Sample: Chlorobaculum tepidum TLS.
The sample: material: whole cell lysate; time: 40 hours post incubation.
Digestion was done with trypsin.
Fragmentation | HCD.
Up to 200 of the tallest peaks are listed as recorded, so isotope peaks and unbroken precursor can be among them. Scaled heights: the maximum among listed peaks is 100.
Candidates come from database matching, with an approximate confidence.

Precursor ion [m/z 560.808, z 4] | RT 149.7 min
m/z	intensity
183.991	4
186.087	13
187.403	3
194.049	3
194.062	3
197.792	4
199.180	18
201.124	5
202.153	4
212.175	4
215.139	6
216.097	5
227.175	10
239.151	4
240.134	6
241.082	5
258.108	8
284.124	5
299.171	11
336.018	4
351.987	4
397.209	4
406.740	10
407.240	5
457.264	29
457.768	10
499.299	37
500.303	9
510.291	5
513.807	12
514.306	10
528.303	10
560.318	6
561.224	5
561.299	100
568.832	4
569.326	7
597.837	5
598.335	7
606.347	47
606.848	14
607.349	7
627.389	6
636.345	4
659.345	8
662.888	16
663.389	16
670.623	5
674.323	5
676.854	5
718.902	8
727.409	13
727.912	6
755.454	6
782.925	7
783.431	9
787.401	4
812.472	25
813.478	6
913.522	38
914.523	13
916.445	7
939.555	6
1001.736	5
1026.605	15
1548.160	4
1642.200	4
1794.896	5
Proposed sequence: LLETAMQELGQITGQKPQVR 0.99
Modified residues: none | Calculated mass: 2239.1995 Da | Matched intensity: 68% | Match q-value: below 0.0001 | Organism: Chlorobaculum tepidum | Precursor neutral mass: 2239.203 Da | Order not fixed by the main ion series: E3-T4, G10-Q11, P17-R20
Peak assignments: 186.087 -> internal GQ; 199.180 -> a2; 215.139 -> internal IT; 227.175 -> b2; 258.108 -> internal QE; 299.171 -> internal LGQ; 406.740 -> y7^2+; 407.240 -> y7^2+ isotope; 457.264 -> b4; 499.299 -> y4; 500.303 -> y4 isotope; 510.291 -> b5-18; 513.807 -> y9^2+; 514.306 -> y9^2+ isotope; 528.303 -> b5; 568.832 -> y10-18^2+; 569.326 -> y10-17^2+; 597.837 -> y11-17^2+; 598.335 -> y11-17^2+ isotope; 606.347 -> y11^2+; 606.848 -> y11^2+ isotope; 607.349 -> y11^2+ 2nd isotope; 627.389 -> y5; 659.345 -> b6; 662.888 -> y12^2+; 663.389 -> y12^2+ isotope; 718.902 -> y13-17^2+; 727.409 -> y13^2+; 727.912 -> y13^2+ isotope; 755.454 -> y6; 782.925 -> y14-17^2+; 783.431 -> y14-17^2+ isotope; 787.401 -> b7; 812.472 -> y7; 813.478 -> y7 isotope; 913.522 -> y8; 914.523 -> y8 isotope; 916.445 -> b8; 1026.605 -> y9